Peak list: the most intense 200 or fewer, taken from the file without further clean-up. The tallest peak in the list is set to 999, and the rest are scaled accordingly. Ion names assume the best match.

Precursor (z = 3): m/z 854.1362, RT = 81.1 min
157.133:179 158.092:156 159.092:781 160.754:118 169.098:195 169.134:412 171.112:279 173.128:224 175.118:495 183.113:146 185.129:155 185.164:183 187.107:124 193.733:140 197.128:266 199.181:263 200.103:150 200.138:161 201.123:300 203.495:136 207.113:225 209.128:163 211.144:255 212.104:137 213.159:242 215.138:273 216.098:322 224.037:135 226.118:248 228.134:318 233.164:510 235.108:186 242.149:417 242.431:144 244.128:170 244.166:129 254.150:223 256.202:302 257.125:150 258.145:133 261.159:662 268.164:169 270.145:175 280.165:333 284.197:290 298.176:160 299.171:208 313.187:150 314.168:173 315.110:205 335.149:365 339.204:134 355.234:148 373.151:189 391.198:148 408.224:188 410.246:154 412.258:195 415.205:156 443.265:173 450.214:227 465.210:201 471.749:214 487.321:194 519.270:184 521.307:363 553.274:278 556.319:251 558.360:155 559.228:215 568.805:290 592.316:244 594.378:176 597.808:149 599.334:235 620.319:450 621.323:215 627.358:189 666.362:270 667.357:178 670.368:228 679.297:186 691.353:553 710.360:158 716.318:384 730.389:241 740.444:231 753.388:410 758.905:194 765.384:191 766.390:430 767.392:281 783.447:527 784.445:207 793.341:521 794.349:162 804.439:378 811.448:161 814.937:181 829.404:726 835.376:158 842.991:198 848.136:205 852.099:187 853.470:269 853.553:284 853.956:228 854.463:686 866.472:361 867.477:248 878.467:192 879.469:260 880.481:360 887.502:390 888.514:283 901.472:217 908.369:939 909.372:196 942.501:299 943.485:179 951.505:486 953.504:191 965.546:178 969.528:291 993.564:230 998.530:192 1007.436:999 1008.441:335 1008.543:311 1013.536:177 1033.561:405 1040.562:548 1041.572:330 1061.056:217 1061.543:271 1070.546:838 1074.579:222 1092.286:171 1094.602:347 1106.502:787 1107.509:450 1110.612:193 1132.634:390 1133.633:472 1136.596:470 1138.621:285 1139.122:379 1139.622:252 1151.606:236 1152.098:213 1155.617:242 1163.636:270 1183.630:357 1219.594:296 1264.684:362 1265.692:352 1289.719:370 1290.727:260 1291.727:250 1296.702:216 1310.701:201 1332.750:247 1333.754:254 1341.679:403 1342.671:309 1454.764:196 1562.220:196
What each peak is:
- 261.159: y2
- 408.224: y3
- 521.307: y4
- 1163.636: y11
- 1264.684: y12
- 716.318: b6
- 829.404: b7
- 415.205: b7++
- 942.501: b8
- 471.749: b8++
- 1070.546: b9
- 1183.630: b10
- 592.316: b10++
- 1296.702: b11
- 1454.764: b13
- 814.937: b15++
- 244.128: y2-NH3
- 391.198: y3-NH3
- 235.108: b4-NH3++
- 848.136: precursor-H2O+++
- 1265.692: y12 13C
Interpretation: RVDDTELIQLLTGSSNVVVLFNK [99%]
Modified residues: none; Elemental formula: C113H190N30O37; Protein match: GH08893p (Dmel\CG11790, Q8SWX6); Residues: 24-46; Neutral mass: 2559.387 Da; Order not fixed by the main ion series: R1-E6, N16-V19, N22-K23
Another precursor seems to contribute: FIISIVEFQAANILK (2+), giving y4 487.321, y5 558.360, y9 1033.561, y10 1132.634, y12 1332.750

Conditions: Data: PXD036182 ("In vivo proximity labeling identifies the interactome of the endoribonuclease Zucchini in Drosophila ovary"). The sample derives from Drosophila melanogaster. Enzyme: trypsin. Recorded with HCD fragmentation (instrument: Orbitrap Eclipse).